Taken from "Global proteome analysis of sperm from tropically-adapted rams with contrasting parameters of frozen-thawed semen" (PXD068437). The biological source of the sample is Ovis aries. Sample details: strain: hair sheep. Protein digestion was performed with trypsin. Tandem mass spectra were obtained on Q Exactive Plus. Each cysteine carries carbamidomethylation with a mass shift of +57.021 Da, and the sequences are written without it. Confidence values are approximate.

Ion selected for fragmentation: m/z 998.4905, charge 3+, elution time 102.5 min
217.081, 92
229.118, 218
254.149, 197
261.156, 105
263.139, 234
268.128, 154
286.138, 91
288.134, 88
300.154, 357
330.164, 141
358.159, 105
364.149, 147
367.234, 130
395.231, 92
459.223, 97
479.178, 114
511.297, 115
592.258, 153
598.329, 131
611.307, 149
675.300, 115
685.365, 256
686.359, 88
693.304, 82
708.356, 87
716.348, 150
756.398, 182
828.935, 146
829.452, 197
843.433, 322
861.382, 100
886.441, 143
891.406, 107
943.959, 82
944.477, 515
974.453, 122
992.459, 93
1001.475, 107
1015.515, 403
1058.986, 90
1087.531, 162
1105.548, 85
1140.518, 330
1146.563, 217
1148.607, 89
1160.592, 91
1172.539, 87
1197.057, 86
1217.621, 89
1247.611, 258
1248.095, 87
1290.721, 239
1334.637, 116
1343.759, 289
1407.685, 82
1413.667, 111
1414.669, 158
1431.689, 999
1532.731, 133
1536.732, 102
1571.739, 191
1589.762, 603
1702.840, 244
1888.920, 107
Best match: EGIIDTFDLTWLGTPSTMATSASSHLNK (high, 98%)
PTMs: none
Error: +0.3 ppm
Taxon: Ovis aries
Residues whose order the peaks leave open: E1-I3, I4-D8, L9-T10, H25-L26, N27-K28
Peak assignments:
217.081, 92 (DT internal)
229.118, 218 (ID internal)
254.149, 197 (n/a)
261.156, 105 (y(2))
263.139, 234 (n/a)
268.128, 154 (TPS-H2O internal)
286.138, 91 (TPS internal)
288.134, 88 (TW internal)
300.154, 357 (b(3))
330.164, 141 (IDT internal)
358.159, 105 (n/a)
364.149, 147 (DTF internal)
367.234, 130 (n/a)
395.231, 92 (b(4)-H2O)
459.223, 97 (n/a)
479.178, 114 (DTFD internal)
511.297, 115 (y(4))
592.258, 153 (n/a)
598.329, 131 (y(5))
611.307, 149 (b(6)-H2O)
675.300, 115 (n/a)
685.365, 256 (y(6))
686.359, 88 (n/a)
693.304, 82 (n/a)
708.356, 87 (n/a)
716.348, 150 (y(14)^2)
756.398, 182 (y(7))
828.935, 146 (n/a)
829.452, 197 (n/a)
843.433, 322 (y(8))
861.382, 100 (n/a)
886.441, 143 (n/a)
891.406, 107 (b(8))
943.959, 82 (n/a)
944.477, 515 (y(9))
974.453, 122 (n/a)
992.459, 93 (n/a)
1001.475, 107 (n/a)
1015.515, 403 (y(10))
1058.986, 90 (n/a)
1087.531, 162 (b(10)-H2O)
1105.548, 85 (b(10))
1140.518, 330 (n/a)
1146.563, 217 (y(11))
1148.607, 89 (n/a)
1160.592, 91 (n/a)
1172.539, 87 (n/a)
1197.057, 86 (n/a)
1217.621, 89 (n/a)
1247.611, 258 (y(12))
1248.095, 87 (n/a)
1290.721, 239 (n/a)
1334.637, 116 (y(13))
1343.759, 289 (n/a)
1407.685, 82 (n/a)
1413.667, 111 (y(14)-H2O)
1414.669, 158 (y(14)-NH3)
1431.689, 999 (y(14))
1532.731, 133 (y(15))
1536.732, 102 (n/a)
1571.739, 191 (y(16)-H2O)
1589.762, 603 (y(16))
1702.840, 244 (y(17))
1888.920, 107 (y(18))